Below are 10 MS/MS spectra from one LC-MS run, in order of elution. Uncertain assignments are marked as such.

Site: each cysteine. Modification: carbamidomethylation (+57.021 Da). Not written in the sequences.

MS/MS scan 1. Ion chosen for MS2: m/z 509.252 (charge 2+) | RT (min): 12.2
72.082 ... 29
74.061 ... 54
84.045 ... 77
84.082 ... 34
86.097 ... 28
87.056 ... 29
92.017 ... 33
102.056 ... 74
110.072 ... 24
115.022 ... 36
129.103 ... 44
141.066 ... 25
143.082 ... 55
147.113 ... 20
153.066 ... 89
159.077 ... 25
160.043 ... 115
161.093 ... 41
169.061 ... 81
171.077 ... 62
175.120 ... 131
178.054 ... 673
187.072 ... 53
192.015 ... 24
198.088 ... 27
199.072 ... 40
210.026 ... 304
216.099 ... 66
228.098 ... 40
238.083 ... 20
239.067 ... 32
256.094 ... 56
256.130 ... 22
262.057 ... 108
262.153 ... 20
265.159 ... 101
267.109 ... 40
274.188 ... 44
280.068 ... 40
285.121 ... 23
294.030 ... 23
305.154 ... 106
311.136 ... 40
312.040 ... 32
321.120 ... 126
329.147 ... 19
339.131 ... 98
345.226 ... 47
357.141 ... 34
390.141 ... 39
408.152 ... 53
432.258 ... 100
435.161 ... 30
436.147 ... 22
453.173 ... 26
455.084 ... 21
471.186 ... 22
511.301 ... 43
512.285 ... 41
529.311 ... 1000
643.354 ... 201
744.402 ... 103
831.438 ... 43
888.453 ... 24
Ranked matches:
1) EGSTNPSAVR, 0.99
Formula: C40H68N14O17 | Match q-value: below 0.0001 | Stretches of unproven order: none
What each peak is: 72.082 (V immonium), 74.061 (T immonium), 84.045 (E-H2O immonium), 87.056 (N immonium), 102.056 (a1), 159.077 (a2), 169.061 (b2-H2O), 175.120 (y1), 187.072 (b2), 198.088 (internal-TN-H2O), 216.099 (internal-TN), 256.094 (b3-H2O), 256.130 (internal-PSA), 265.159 (y5^2+), 274.188 (y2), 345.226 (y3), 357.141 (b4-H2O), 432.258 (y4), 471.186 (b5-H2O), 511.301 (y5-H2O), 512.285 (y5-NH3), 529.311 (y5), 643.354 (y6), 744.402 (y7), 831.438 (y8), 888.453 (y9)

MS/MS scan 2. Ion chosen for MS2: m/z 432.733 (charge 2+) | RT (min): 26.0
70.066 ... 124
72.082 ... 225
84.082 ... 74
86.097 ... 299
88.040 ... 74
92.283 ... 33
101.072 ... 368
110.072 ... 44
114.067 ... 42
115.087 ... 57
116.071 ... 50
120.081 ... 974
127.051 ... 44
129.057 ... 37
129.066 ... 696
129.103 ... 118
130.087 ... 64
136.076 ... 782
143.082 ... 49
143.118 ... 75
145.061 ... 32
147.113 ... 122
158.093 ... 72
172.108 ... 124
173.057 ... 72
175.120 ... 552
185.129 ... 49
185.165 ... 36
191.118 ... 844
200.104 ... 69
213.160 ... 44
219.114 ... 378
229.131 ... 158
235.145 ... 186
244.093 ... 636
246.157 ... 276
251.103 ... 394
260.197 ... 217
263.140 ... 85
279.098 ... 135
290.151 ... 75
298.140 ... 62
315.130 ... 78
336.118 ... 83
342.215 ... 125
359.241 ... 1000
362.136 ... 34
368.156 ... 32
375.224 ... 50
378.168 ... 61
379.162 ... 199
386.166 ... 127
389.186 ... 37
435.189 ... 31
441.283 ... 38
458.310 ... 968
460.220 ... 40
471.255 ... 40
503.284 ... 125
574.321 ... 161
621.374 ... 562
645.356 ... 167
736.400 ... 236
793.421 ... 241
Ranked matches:
1) AGDYVLAR, 0.99
Formula: C38H61N11O12 | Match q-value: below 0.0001 | Stretches of unproven order: none
What each peak is: 72.082 (V immonium), 86.097 (L/I immonium), 88.040 (D immonium), 101.072 (a2), 129.066 (b2), 136.076 (Y immonium), 145.061 (internal-GD-CO), 158.093 (y1-NH3), 173.057 (internal-GD), 175.120 (y1), 185.129 (internal-LA), 185.165 (internal-VL-CO), 213.160 (internal-VL), 229.131 (y2-NH3), 235.145 (internal-YV-CO), 244.093 (b3), 246.157 (y2), 251.103 (internal-DY-CO), 263.140 (internal-YV), 279.098 (internal-DY), 336.118 (internal-GDY), 342.215 (y3-NH3), 359.241 (y3), 378.168 (internal-DYV), 435.189 (internal-GDYV), 441.283 (y4-NH3), 458.310 (y4), 621.374 (y5), 736.400 (y6), 793.421 (y7)

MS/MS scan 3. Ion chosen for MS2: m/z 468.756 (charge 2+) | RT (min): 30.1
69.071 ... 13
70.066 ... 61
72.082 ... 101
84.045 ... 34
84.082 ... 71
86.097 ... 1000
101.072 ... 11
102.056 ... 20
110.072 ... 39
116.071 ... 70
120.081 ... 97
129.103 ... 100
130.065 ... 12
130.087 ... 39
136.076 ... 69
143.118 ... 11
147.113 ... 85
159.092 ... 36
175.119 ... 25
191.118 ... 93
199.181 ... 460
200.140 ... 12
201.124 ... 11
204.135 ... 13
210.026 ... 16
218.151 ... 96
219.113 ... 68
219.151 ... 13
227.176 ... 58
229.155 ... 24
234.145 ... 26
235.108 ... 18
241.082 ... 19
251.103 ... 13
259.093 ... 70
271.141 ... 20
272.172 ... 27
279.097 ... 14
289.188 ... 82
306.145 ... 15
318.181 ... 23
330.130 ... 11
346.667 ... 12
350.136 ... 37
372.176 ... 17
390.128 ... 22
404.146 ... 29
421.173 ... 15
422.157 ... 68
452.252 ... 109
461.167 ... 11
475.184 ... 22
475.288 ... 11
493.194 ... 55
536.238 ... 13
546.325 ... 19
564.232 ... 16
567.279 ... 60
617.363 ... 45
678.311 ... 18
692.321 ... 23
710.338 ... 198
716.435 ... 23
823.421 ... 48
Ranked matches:
1) LIFTADEK, 0.65
What each peak is: 84.045 (E-H2O immonium), 84.082 (K-NH3 immonium), 86.097 (L/I immonium), 102.056 (E immonium), 120.081 (F immonium), 129.103 (y1-H2O), 130.087 (y1-NH3), 147.113 (y1), 199.181 (a2), 227.176 (b2), 346.667 (y6-H2O^2+), 475.288 (b4), 546.325 (b5), 692.321 (y6-H2O), 710.338 (y6), 823.421 (y7)

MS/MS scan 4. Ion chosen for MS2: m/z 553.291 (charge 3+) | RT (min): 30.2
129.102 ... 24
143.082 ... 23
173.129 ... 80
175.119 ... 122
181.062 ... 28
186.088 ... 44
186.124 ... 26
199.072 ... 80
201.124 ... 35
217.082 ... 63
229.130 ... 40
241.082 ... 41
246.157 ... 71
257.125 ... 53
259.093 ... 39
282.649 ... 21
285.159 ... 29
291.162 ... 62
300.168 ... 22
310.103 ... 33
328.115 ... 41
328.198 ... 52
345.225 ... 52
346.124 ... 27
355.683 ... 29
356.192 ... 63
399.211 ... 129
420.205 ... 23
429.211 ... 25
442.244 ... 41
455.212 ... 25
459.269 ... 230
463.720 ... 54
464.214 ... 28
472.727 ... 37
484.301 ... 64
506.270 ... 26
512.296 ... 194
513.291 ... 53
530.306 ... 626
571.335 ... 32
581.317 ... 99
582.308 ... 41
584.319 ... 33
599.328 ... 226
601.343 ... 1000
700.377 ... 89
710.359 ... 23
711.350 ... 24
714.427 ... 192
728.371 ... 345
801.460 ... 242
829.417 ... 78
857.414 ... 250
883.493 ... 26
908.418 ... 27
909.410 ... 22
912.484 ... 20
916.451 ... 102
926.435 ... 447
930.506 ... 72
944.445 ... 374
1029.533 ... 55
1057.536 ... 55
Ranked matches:
1) RQNLSEESLAANVAR, 0.99
Formula: C67H116N24O25 | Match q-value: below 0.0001 | Stretches of unproven order: R1-N3
What each peak is: 143.082 (internal-AA), 173.129 (internal-LS-CO), 175.119 (y1), 186.088 (internal-AN), 199.072 (internal-SE-H2O), 201.124 (internal-LS), 217.082 (internal-SE), 229.130 (y2-NH3), 241.082 (internal-EE-H2O), 246.157 (y2), 257.125 (internal-AAN), 259.093 (internal-EE), 285.159 (internal-ANV), 291.162 (b5-H2O^2+), 300.168 (b5^2+), 328.115 (internal-SEE-H2O), 328.198 (y3-NH3), 345.225 (y3), 346.124 (internal-SEE), 355.683 (b6-H2O^2+), 356.192 (internal-QNL), 399.211 (b3), 420.205 (b7-H2O^2+), 429.211 (b7^2+), 442.244 (y4-NH3), 459.269 (y4), 463.720 (b8-H2O^2+), 464.214 (b8-NH3^2+), 472.727 (b8^2+), 484.301 (a4), 512.296 (b4), 530.306 (y5), 571.335 (a5), 581.317 (b5-H2O), 584.319 (y6-NH3), 599.328 (b5), 601.343 (y6), 700.377 (a6), 710.359 (b6-H2O), 711.350 (b6-NH3), 714.427 (y7), 728.371 (b6), 801.460 (y8), 829.417 (a7), 857.414 (b7), 912.484 (y9-H2O), 916.451 (a8), 926.435 (b8-H2O), 930.506 (y9), 944.445 (b8), 1029.533 (a9), 1057.536 (b9)

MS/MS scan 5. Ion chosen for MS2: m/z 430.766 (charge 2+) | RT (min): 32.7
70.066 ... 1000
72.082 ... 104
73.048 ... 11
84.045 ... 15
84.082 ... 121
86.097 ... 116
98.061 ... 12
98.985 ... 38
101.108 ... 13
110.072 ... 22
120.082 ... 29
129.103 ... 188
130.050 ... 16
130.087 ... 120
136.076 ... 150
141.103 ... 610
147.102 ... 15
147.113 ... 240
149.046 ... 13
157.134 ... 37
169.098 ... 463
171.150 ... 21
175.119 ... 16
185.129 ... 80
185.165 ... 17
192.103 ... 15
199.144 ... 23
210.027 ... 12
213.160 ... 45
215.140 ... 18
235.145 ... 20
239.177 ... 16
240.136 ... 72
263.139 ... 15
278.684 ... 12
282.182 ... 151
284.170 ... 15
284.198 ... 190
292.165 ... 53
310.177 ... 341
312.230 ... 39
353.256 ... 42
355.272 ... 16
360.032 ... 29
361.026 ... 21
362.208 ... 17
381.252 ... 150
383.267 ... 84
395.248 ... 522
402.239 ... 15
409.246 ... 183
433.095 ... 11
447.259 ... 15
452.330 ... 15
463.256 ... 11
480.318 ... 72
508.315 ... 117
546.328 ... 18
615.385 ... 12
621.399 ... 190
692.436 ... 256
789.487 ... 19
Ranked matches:
1) APALVVYK, 0.99
Formula: C42H69N9O10 | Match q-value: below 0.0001 | Stretches of unproven order: none
What each peak is: 70.066 (P immonium), 72.082 (V immonium), 84.082 (K-NH3 immonium), 86.097 (L/I immonium), 101.108 (K immonium), 129.103 (y1-H2O), 130.087 (y1-NH3), 136.076 (Y immonium), 141.103 (a2), 147.113 (y1), 157.134 (internal-AL-CO), 169.098 (b2), 171.150 (internal-VV-CO), 185.129 (internal-AL), 185.165 (internal-LV-CO), 199.144 (internal-VV), 213.160 (internal-LV), 235.145 (internal-VY-CO), 240.136 (b3), 263.139 (internal-VY), 282.182 (internal-PAL), 284.198 (internal-ALV), 292.165 (y2-H2O), 310.177 (y2), 312.230 (internal-LVV), 362.208 (internal-VVY), 381.252 (internal-PALV), 383.267 (internal-ALVV), 395.248 (y7^2+), 409.246 (y3), 480.318 (internal-PALVV), 508.315 (y4), 621.399 (y5), 692.436 (y6), 789.487 (y7)

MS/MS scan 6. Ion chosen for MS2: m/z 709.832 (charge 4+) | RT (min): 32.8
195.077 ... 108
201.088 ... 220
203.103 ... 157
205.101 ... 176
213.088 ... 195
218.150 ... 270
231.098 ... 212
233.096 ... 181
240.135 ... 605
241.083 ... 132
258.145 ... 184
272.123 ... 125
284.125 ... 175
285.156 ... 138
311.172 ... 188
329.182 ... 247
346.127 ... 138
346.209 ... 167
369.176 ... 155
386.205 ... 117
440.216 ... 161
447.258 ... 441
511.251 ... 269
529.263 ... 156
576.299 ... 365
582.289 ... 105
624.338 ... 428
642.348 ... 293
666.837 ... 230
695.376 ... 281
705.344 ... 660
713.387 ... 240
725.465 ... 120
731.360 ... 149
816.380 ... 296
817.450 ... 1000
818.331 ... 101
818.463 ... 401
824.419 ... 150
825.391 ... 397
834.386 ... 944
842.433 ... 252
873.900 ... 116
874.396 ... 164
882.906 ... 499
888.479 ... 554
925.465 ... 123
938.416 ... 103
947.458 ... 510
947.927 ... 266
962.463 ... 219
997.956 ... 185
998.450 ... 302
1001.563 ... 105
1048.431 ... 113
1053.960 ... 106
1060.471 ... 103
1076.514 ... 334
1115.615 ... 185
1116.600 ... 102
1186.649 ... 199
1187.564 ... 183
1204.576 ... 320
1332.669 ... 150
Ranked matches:
1) EKEAALAETEDGMEKQEIEEETQAK, 0.99
Formula: C116H190N30O50S | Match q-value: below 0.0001 | Stretches of unproven order: E1-K2, E3-A5, T9-E10, G12-M13, E17-I18, A24-K25
What each peak is: 201.088 (internal-EA), 203.103 (internal-ET-CO), 213.088 (internal-ET-H2O), 218.150 (y2), 231.098 (internal-ET), 240.135 (b2-H2O), 258.145 (b2), 272.123 (internal-EAA), 329.182 (y3-NH3), 346.127 (internal-TED), 346.209 (y3), 369.176 (b3-H2O), 386.205 (internal-EKQ), 440.216 (b4-H2O), 447.258 (y4), 511.251 (b5-H2O), 529.263 (b5), 576.299 (y5), 624.338 (b6-H2O), 642.348 (b6), 666.837 (y11^2+), 695.376 (b7-H2O), 705.344 (y6), 713.387 (b7), 731.360 (y12^2+), 816.380 (y7-H2O), 824.419 (b8-H2O), 825.391 (y14^2+), 834.386 (y7), 842.433 (b8), 873.900 (y15-H2O^2+), 874.396 (y15-NH3^2+), 882.906 (y15^2+), 925.465 (b9-H2O), 938.416 (y16-H2O^2+), 997.956 (y17^2+), 998.450 (y17^2+ isotope), 1053.960 (y18-NH3^2+), 1076.514 (y9), 1204.576 (y10), 1332.669 (y11)

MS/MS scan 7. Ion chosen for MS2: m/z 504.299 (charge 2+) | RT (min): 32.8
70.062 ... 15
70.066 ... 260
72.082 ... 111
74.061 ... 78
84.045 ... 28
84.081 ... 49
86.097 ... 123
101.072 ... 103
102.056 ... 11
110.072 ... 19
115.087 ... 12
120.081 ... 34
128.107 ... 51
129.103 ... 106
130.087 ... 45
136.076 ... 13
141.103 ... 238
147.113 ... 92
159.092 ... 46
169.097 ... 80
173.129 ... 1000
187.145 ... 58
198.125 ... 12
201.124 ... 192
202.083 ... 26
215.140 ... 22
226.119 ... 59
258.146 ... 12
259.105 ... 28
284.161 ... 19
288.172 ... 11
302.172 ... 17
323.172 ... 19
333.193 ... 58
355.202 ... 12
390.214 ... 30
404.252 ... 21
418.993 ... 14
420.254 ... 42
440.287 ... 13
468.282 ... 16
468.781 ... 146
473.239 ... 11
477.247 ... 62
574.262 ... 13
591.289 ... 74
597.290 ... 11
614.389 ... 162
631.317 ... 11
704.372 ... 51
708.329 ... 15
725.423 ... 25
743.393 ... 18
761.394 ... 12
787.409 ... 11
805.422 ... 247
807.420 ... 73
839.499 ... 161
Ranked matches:
1) APPQPLSGLK, 0.80
What each peak is: 70.066 (P immonium), 84.045 (Q-NH3 immonium), 84.081 (K-NH3 immonium), 86.097 (L/I immonium), 101.072 (Q immonium), 129.103 (y1-H2O), 130.087 (y1-NH3), 141.103 (a2), 147.113 (y1), 169.097 (b2), 258.146 (internal-LSG), 323.172 (internal-PPQ), 404.252 (y4), 420.254 (y8^2+), 468.282 (internal-PLSGL), 468.781 (y9^2+), 614.389 (y6), 725.423 (y7-NH3), 839.499 (y8)
Probable co-eluting peptide: TVTLNSGWK, 2+, precursor 503.27. Ions: 201.124 (b2), 302.172 (b3), 333.193 (y2), 390.214 (y3), 477.247 (y4), 591.289 (y5), 704.372 (y6), 805.422 (y7)

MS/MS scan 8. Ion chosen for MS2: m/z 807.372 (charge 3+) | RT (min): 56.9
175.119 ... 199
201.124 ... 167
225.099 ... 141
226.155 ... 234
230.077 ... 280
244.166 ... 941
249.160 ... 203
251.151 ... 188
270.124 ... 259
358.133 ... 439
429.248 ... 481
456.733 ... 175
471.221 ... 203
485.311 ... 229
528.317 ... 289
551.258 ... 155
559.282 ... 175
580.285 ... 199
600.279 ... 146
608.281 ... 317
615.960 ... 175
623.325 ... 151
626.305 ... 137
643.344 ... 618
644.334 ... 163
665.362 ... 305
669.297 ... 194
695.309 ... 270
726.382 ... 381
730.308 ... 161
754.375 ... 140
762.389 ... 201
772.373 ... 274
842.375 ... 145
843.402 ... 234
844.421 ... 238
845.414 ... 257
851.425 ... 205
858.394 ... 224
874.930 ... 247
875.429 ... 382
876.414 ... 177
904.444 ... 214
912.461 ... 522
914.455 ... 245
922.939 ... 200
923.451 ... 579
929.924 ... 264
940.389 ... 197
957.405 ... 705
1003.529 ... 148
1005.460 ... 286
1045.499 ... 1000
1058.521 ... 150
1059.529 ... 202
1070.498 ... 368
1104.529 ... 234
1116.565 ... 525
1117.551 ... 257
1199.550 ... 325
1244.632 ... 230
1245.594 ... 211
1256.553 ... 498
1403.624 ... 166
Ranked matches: unidentified

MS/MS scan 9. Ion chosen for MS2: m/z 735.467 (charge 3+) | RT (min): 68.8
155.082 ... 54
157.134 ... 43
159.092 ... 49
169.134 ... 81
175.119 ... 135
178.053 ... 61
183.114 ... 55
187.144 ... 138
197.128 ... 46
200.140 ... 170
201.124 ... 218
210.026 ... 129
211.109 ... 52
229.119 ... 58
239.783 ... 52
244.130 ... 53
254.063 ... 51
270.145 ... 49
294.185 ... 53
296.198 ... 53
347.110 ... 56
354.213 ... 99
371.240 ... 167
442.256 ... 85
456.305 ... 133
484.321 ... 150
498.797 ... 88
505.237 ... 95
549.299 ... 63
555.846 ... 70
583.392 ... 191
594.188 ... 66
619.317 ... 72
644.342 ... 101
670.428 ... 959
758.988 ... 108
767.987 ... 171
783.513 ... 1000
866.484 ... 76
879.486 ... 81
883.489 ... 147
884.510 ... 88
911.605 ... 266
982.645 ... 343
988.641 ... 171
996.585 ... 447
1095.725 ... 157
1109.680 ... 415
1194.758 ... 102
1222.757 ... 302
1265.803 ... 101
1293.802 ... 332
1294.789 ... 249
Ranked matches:
1) EVATAIRAAIIIAKLSVIPVR, 0.99
Formula: C101H182N28O26 | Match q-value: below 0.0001 | Stretches of unproven order: E1-V2, A3-A9, P19-V20
What each peak is: 169.134 (internal-PV-CO), 175.119 (y1), 197.128 (internal-PV), 200.140 (internal-AK), 201.124 (a2), 211.109 (b2-H2O), 229.119 (b2), 244.130 (internal-ATA), 354.213 (y3-NH3), 371.240 (y3), 442.256 (b9^2+), 456.305 (y8^2+), 484.321 (y4), 498.797 (b10^2+), 583.392 (y5), 670.428 (y6), 758.988 (b15-H2O^2+), 767.987 (b15^2+), 783.513 (y7), 866.484 (b9-NH3), 883.489 (b9), 911.605 (y8), 982.645 (y9), 988.641 (y19^2+), 996.585 (b10), 1095.725 (y10), 1109.680 (b11), 1194.758 (a12), 1222.757 (b12), 1265.803 (a13), 1293.802 (b13)

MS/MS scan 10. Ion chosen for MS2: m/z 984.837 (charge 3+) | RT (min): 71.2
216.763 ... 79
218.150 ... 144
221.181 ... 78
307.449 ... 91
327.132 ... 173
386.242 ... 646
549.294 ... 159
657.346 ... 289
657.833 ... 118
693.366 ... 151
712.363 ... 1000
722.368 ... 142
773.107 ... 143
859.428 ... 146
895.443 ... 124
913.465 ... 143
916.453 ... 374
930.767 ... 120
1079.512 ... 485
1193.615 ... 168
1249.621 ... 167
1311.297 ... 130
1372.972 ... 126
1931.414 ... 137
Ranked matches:
1) LAVENGVETIAFSAISTGIYGFPNDPAAK, 0.90
Formula: C134H206N32O43 | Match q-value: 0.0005 | Stretches of unproven order: L1-T9, I10-T17, G18-I19, P23-D25, P26-A27, A28-K29
What each peak is: 218.150 (y2), 327.132 (internal-PND), 386.242 (y4), 712.363 (y7), 859.428 (y8), 913.465 (b9), 916.453 (y9), 1079.512 (y10), 1249.621 (y12)

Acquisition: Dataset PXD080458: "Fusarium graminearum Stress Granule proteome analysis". The sample material stems from Fusarium graminearum. The sample: extract: stress granule-enriched fraction. Peptides were produced with trypsin as the protease. Spectra were acquired on Q Exactive.